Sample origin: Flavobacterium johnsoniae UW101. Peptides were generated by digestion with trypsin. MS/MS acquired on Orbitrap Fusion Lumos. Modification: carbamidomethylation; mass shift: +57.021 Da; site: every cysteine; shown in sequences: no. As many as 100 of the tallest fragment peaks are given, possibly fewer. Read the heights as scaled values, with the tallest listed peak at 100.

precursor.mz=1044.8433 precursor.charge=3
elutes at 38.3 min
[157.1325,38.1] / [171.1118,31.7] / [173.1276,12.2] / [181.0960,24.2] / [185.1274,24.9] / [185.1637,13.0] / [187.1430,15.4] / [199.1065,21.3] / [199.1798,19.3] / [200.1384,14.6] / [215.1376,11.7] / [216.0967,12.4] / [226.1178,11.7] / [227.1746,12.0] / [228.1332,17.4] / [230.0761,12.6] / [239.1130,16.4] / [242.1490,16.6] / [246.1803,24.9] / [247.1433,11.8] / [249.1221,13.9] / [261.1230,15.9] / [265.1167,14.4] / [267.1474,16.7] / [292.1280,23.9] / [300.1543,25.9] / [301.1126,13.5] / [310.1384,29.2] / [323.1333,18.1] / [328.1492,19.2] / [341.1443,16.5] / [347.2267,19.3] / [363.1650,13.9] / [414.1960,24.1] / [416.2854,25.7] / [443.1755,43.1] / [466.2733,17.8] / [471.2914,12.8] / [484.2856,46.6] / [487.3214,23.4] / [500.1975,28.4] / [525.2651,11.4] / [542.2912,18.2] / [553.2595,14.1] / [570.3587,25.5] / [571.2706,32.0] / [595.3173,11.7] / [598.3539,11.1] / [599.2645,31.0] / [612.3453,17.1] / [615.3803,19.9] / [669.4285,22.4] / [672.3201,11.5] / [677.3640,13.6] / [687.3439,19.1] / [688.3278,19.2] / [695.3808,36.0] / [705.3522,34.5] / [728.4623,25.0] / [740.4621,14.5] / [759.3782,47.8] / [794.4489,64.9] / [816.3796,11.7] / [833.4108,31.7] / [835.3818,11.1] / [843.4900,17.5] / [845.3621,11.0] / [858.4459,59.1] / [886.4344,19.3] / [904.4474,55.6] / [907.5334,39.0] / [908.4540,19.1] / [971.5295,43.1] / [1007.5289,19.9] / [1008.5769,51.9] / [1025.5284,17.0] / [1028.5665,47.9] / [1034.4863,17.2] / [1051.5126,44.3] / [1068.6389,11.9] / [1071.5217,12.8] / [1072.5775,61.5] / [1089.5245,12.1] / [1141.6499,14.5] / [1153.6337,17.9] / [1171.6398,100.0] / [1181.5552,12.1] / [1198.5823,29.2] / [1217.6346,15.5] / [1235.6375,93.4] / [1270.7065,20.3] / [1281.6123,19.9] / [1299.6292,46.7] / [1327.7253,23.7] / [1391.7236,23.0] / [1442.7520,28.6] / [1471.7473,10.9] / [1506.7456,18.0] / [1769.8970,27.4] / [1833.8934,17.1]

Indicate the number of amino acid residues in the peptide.
Peptide length = 27 residues.

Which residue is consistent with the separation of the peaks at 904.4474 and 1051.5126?
Measured gap 147.0652 versus residue mass 147.0684: a match to phenylalanine (F).

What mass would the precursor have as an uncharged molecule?
M = (m/z − 1.00728) × 3 = 3131.508 Da.

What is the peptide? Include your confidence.
ALDNKYQAFFTPTEDGVYTIVM[Oxidation]QHTVK (0.99)

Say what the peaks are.
246.1803 = y2 | 347.2267 = y3 | 484.2856 = y4 | 612.3453 = y5 | 759.3782 = y6 | 858.4459 = y7 | 971.5295 = y8 | 1072.5775 = y9 | 1235.6375 = y10 | 1391.7236 = y12 | 1506.7456 = y13 | 1833.8934 = y16 | 185.1274 = b2 | 300.1543 = b3 | 414.1960 = b4 | 542.2912 = b5 | 705.3522 = b6 | 833.4108 = b7 | 904.4474 = b8 | 1051.5126 = b9 | 1198.5823 = b10 | 1299.6292 = b11 | 466.2733 = y4-H2O | 595.3173 = y5-NH3 | 695.3808 = y6-CH4SO | 794.4489 = y7-CH4SO | 907.5334 = y8-CH4SO | 1008.5769 = y9-CH4SO | 1171.6398 = y10-CH4SO | 1217.6346 = y10-H2O | 1270.7065 = y11-CH4SO | 1327.7253 = y12-CH4SO | 1442.7520 = y13-CH4SO | 1769.8970 = y16-CH4SO | 908.4540 = y16-H2O^2 | 525.2651 = b5-NH3 | 687.3439 = b6-H2O | 688.3278 = b6-NH3 | 816.3796 = b7-NH3 | 886.4344 = b8-H2O | 1034.4863 = b9-NH3 | 1181.5552 = b10-NH3 | 1281.6123 = b11-H2O | 157.1325 = a2 | 171.1118 = internal TP-CO | 181.0960 = internal TP-H2O | 187.1430 = internal TI-CO | 199.1065 = internal TP | 215.1376 = internal TI | 230.0761 = internal DN | 239.1130 = internal HT | 249.1221 = internal FT | 265.1167 = internal YT | 292.1280 = internal YQ | 310.1384 = internal PTE-H2O | 328.1492 = internal PTE | 363.1650 = internal YQA | 443.1755 = internal PTED | 500.1975 = internal PTEDG | 599.2645 = internal PTEDGV
Further peaks fit a co-eluting peptide: KQTLVVATNITM[Oxidation]LNDSENINADIQAGLVK/3 at m/z 1043.88, with 416.2854 = y4 | 471.2914 = b4 | 487.3214 = y5 | 570.3587 = b5 | 615.3803 = y6 | 669.4285 = b6 | 728.4623 = y7 | 740.4621 = b7 | 843.4900 = y8 | 1028.5665 = y10 | 1068.6389 = b10 | 1141.6499 = y11